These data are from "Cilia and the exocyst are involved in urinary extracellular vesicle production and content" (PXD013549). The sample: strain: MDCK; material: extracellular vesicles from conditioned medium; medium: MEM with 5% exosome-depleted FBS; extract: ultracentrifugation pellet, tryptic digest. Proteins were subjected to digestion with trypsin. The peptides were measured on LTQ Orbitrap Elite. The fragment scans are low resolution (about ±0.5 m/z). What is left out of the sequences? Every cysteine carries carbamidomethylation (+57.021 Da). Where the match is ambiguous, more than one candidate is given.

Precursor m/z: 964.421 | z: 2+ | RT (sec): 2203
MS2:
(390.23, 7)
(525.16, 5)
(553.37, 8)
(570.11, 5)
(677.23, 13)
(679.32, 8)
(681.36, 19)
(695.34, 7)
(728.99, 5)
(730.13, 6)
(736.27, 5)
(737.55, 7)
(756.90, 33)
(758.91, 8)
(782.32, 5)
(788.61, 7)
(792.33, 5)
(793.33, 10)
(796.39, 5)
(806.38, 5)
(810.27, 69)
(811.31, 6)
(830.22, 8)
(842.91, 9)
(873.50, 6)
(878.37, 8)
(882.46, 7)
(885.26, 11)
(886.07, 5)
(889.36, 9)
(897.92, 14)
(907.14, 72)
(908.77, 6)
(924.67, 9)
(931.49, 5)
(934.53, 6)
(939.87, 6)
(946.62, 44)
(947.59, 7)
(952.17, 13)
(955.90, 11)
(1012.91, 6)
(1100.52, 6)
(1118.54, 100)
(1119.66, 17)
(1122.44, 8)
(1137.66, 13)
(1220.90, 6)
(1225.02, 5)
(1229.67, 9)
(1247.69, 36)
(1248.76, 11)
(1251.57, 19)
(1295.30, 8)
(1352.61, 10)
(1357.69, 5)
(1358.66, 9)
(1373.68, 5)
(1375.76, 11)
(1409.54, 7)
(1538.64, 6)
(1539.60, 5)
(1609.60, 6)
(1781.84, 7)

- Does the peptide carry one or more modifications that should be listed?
  No, none to report.

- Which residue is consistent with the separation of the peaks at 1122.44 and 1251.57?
  Observed difference: 129.13. Matching residue: glutamate (E). Residue mass: 129.04.

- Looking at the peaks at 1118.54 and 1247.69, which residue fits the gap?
  gap=129.15; residue=glutamate (E); residue mass=129.04

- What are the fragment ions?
  y4 390.23, y7 +TGE 677.23, y8 +E 806.38, y9 +Q 934.53, y11 +PS 1118.54, y12 +E 1247.69, y13 +Q 1375.76, y14^2 +H 756.90, y16^2 +GD 842.91, y17^2 +A 878.37, y18^2 +G 907.14, b6 553.37, b7 +Q 681.36, b8 +E 810.27, b11 +PSQ 1122.44, b12 +E 1251.57, b13 +T 1352.61, b14 +G 1409.54, b15 +E 1538.64, b18 +ATA 1781.84, y11-H2O 1100.52, y12-H2O 1229.67, y13-H2O 1357.69, y13-NH3 1358.66, y13-H2O^2 679.32, y18-H2O^2 897.92, b8-H2O 792.33, b8-NH3 793.33, b9-H2O 889.36, a6 525.16, a8 782.32, b8 iso1 811.31, y11 iso1 1119.66, y12 iso1 1248.76, b15 iso1 1539.60

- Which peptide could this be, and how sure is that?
  DGAGDHQEPSQETGEATAK
Reliability: 99%

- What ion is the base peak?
  Ion y11 is the peak at m/z 1118.54: the last 11 residues (PSQETGEATAK), charge 1+.

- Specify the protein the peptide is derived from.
  A kinase-anchoring proteins AKAP-5 and AKAP-12 calmodulin (CaM)-binding domain-containing protein (A0A8C0MW20), residues 199 to 217 (other genes whose proteins hold it: 4).